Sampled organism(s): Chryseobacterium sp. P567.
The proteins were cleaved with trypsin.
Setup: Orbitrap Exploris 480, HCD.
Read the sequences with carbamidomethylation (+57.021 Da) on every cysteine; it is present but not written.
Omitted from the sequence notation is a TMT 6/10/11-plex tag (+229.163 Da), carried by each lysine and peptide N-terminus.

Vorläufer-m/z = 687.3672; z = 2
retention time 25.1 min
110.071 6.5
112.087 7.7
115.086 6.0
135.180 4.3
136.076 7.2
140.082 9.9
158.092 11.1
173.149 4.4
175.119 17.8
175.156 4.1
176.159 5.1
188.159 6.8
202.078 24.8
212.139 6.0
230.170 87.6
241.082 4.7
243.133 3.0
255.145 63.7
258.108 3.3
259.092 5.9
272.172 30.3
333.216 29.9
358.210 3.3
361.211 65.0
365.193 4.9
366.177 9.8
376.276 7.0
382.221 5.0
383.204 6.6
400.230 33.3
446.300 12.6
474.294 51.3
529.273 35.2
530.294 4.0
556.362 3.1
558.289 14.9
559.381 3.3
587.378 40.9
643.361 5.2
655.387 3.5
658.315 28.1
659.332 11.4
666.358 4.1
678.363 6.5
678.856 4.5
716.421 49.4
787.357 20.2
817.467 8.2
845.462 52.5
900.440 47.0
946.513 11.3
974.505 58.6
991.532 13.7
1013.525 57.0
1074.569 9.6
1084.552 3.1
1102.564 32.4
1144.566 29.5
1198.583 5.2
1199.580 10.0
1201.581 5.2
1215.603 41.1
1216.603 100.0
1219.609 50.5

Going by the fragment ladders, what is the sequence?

In neutral form, the 2+ precursor at m/z 687.3672 has a mass of 1372.720 Da.

Start at 19.018 (water plus a proton) and follow the y series from the C-terminus:
y1 175.119: +156.101 = R
y2 272.172: +97.053 = P
y3 400.230: +128.058 = Q
y4 529.273: +129.043 = E
y5 658.315: +129.042 = E
y6 787.357: +129.042 = E
y7 900.440: +113.083 = L/I
y8 1013.525: +113.085 = L/I
MH+ minus the last y ion: 360.20 = M with the terminal +229.16

Reading from the N-terminal end, the b series starts at a proton (1.007):
b1 361.211: +360.204 = M with the terminal +229.16
b2 474.294: +113.083 = L/I
b3 587.378: +113.084 = L/I
b4 716.421: +129.043 = E
b5 845.462: +129.041 = E
b6 974.505: +129.043 = E
b7 1102.564: +128.059 = Q
Remaining mass between the last b ion and MH+ - H2O: 253.15 = a gap (could be P + R, in either order)

The matched peptide is MIIEEEQPR, calculated mass 1372.722 Da. These steps cannot tell L from I.

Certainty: 99%
Identified fragments: 175.119 y1; 272.172 y2; 400.230 y3; 529.273 y4; 658.315 y5; 787.357 y6; 900.440 y7; 1013.525 y8; 361.211 b1; 474.294 b2; 587.378 b3; 716.421 b4; 845.462 b5; 974.505 b6; 1102.564 b7; 158.092 y1-NH3; 255.145 y2-NH3; 382.221 y3-H2O; 383.204 y3-NH3; 1084.552 b7-H2O; 333.216 a1; 446.300 a2; 559.381 a3; 817.467 a5; 946.513 a6; 1074.569 a7; 678.363 p-H2O++; 678.856 p-NH3++; 241.082 internal EE-H2O; 243.133 internal IE; 258.108 internal EQ; 259.092 internal EE; 112.087 imm(R-NH3); 230.170 tag ion